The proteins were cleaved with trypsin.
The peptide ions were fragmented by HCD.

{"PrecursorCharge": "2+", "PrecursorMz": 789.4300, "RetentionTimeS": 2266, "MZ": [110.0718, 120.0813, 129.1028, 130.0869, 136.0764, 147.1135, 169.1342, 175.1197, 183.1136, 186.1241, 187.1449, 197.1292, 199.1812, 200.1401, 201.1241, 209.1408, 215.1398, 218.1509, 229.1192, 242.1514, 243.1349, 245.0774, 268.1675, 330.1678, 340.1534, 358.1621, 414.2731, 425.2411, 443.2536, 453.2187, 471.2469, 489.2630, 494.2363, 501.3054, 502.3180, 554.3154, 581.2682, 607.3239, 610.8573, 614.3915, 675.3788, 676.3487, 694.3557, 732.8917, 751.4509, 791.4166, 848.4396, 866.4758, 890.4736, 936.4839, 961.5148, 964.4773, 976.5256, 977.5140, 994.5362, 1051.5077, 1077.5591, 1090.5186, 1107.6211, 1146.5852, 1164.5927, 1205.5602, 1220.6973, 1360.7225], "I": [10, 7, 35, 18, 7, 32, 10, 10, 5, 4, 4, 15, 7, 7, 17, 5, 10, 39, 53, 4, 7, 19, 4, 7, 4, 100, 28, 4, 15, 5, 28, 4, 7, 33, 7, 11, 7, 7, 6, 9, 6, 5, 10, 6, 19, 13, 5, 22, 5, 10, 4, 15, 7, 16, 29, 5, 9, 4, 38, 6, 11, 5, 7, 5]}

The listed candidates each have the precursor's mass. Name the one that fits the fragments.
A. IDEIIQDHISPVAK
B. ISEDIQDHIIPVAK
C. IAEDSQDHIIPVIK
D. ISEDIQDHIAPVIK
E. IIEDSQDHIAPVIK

Candidate A: IDEIIQDHISPVAK.

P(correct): 0.99
Peak annotations:
y1: 147.1135
y2: 218.1509
y4: 414.2731
y5: 501.3054
y6: 614.3915
y7: 751.4509
y8: 866.4758
y9: 994.5362
y10: 1107.6211
y10^2: 554.3154
y11: 1220.6973
y11^2: 610.8573
y12^2: 675.3788
y13^2: 732.8917
b2: 229.1192
b3: 358.1621
b4: 471.2469
b8: 964.4773
b9: 1077.5591
b10: 1164.5927
b12: 1360.7225
y1-18: 129.1028
y1-17: 130.0869
y2-18: 200.1401
y9-18: 976.5256
y9-17: 977.5140
y9-17^2: 489.2630
b3-18: 340.1534
b10-18: 1146.5852
a2: 201.1241
a3: 330.1678
a4: 443.2536
a8: 936.4839
int. PV-28: 169.1342
int. PV: 197.1292
int. EI-28: 215.1398
int. IQ: 242.1514
int. EI: 243.1349
int. DE: 245.0774
int. PVA: 268.1675
int. IQDH: 494.2363
imm. H: 110.0718